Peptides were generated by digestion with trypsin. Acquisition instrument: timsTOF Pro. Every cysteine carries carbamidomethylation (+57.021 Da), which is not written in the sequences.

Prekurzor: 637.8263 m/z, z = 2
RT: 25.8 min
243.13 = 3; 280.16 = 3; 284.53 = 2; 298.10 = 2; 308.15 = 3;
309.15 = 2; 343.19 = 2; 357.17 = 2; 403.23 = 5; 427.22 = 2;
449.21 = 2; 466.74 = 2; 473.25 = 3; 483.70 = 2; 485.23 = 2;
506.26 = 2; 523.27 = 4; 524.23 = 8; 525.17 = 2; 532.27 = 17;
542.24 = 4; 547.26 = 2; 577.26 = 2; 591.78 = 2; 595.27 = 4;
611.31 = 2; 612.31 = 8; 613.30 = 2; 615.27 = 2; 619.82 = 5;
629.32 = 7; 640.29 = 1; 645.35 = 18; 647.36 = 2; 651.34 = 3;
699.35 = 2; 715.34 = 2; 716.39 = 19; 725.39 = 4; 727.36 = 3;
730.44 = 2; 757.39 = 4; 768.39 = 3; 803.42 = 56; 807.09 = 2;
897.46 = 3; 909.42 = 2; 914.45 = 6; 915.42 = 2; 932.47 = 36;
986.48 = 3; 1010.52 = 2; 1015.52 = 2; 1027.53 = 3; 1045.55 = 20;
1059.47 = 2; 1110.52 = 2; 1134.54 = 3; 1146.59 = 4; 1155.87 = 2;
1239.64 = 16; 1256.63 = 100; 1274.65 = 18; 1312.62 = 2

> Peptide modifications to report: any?
Negative.

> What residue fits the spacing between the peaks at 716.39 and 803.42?
A gap of 87.03 fits serine (S), residue mass 87.03.

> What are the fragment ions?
{"803.42": "y8", "932.47": "y9", "1045.55": "y10", "716.39": "y7", "645.35": "y6", "1274.65": "precursor", "532.27": "y5", "612.31": "b6-H2O", "629.32": "precursor-NH3++", "914.45": "y9-H2O", "403.23": "y4", "542.24": "b5-NH3", "1146.59": "y11", "725.39": "b7-H2O", "523.27": "y10++", "1027.53": "y10-H2O", "986.48": "b9", "343.19": "b3", "699.35": "y7-NH3", "1110.52": "b11-H2O", "915.42": "y9-NH3", "466.74": "y9++"}

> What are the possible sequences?
QTLESAIENAAK (prob. 99%)

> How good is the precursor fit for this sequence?
The error is -10.5 ppm relative to the theoretical m/z of 637.8330.

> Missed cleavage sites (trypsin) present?
No.

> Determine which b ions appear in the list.
b3 and b9.